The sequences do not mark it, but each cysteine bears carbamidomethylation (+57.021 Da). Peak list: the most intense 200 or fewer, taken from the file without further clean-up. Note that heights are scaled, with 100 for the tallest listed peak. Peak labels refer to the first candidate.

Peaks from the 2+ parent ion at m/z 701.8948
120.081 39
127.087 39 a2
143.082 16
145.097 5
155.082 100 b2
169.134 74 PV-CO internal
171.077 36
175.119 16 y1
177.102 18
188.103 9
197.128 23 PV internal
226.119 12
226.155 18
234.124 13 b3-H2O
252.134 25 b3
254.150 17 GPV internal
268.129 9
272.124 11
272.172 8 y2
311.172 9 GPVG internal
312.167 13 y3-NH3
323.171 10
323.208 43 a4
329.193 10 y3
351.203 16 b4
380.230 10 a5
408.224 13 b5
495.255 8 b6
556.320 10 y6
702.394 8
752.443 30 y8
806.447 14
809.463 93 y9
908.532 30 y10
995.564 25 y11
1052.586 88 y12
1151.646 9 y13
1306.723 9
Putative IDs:
- PGPVGSVGPVGAVGPR | 99%
Chemical formula: C62H103N19O18; Precursor neutral mass: 1401.775 Da

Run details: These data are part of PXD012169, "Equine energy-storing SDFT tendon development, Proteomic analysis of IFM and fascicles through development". The sample is from Equus caballus. Experimental condition: material: superficial digital flexor tendon fascicles; time: 1-2 years. Digestion protease: trypsin. The measurements were made on Q Exactive.